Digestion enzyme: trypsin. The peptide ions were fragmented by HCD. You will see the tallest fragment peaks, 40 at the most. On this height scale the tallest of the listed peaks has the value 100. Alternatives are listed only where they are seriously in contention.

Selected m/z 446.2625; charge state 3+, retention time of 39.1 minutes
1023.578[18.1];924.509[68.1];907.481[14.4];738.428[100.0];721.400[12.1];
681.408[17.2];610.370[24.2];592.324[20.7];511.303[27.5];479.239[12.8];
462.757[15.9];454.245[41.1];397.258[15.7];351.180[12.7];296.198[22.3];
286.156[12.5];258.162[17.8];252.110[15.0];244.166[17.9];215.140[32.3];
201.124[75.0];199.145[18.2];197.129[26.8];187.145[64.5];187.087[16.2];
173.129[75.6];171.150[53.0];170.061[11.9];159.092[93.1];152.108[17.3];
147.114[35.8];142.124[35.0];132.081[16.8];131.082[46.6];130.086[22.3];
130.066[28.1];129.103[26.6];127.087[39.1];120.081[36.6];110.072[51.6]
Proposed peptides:
- LTVVWGAVNHLK | 99%
Modifications: none
Monoisotopic mass: 1335.7663 Da
Precursor error: -0.5 ppm
Precursor neutral mass: 1335.766 Da
Order not shown by the fragments: L1-T2, H10-L11
Peak assignments:
  738.428 y7
  159.092 Imm-W
  173.129 int TV-CO
  201.124 int TV
  924.509 y8
  187.145 a2
  171.150 int VV-CO
  110.072 Imm-H
  454.245 y8-NH3²⁺
  147.114 y1
  215.140 b2
  511.303 y4
  197.129 b2-H2O
  129.103 y1-H2O
  610.370 y5
  296.198 b3-H2O
  130.086 y1-NH3
  199.145 int VV
  1023.578 y9
  258.162 int VW-CO
  681.408 y6
  462.757 y8²⁺
  397.258 y3
  252.110 int NH
  907.481 y8-NH3
  351.180 int VNH
  286.156 int VW
  721.400 y7-NH3